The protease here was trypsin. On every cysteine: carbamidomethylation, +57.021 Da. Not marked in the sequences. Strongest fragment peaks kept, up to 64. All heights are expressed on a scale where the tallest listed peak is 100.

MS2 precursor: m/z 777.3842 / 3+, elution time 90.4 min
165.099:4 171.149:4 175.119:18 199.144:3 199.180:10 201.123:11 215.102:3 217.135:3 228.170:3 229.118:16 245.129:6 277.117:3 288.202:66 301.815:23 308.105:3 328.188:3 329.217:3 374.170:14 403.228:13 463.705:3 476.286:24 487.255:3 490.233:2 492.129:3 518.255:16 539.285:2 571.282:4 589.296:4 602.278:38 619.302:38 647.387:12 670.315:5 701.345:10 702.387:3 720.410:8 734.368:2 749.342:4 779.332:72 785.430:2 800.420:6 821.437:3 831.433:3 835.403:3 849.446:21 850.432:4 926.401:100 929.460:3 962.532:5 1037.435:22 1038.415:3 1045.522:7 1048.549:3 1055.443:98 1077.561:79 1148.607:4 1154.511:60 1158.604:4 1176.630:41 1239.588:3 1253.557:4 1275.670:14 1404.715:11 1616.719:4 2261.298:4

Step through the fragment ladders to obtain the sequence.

Precursor (3+) at m/z 777.3842: neutral mass 2329.131 Da.

y ladder from the C-terminus, baseline water + proton = 19.018:
y1 175.119: +156.101 = R
y2 288.202: +113.083 = L/I
y3 403.228: +115.026 = D
y4 518.255: +115.027 = D
y5 619.302: +101.047 = T
y6 779.332: +160.030 = C(+57.02)
y7 926.401: +147.069 = F
y8 1055.443: +129.042 = E
y9 1154.511: +99.068 = V
Remaining mass between the last y ion and MH+: 1175.63 = residues left unassigned

b ladder as read from the N-terminus, with a proton (1.007) as the base:
b2 228.170: +227.163 = possibly K + V
b3 329.217: +101.047 = T
b4 476.286: +147.069 = F
b6 720.410: +244.124 = possibly F + P, or L/I + M
b7 849.446: +129.036 = E
b8 962.532: +113.086 = L/I
b9 1077.561: +115.029 = D
b10 1176.630: +99.069 = V

From these steps alone: (227.163 Da)TF(244.124 Da)ELDVVEFCTDDLR. Mass does not tell L from I, so L stands for either.

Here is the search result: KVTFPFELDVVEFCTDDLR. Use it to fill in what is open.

KV accounts for the 227.163 gap (calc. 227.163).
PF accounts for the 244.124 gap (calc. 244.121).
Whole peptide: calculated 2329.130 Da, measured 2329.131.

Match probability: 99%
Ion assignments: y1+ = 175.119, y2+ = 288.202, y3+ = 403.228, y4+ = 518.255, y5+ = 619.302, y6+ = 779.332, y7+ = 926.401, y7++ = 463.705, y8+ = 1055.443, y9+ = 1154.511, b2+ = 228.170, b3+ = 329.217, b4+ = 476.286, b6+ = 720.410, b7+ = 849.446, b8+ = 962.532, b9+ = 1077.561, b9++ = 539.285, b10+ = 1176.630, y5-NH3+ = 602.278, y8-H2O+ = 1037.435, y8-NH3+ = 1038.415, b7-H2O+ = 831.433, internal-VV-CO = 171.149, internal-VV = 199.144, internal-VT = 201.123, internal-DV = 215.102, internal-FP-CO = 217.135, internal-LD = 229.118, internal-FP = 245.129, internal-FE = 277.117, internal-FC = 308.105, internal-LDV = 328.188, internal-PFE = 374.170, internal-PFEL = 487.255, internal-PFELDV = 701.345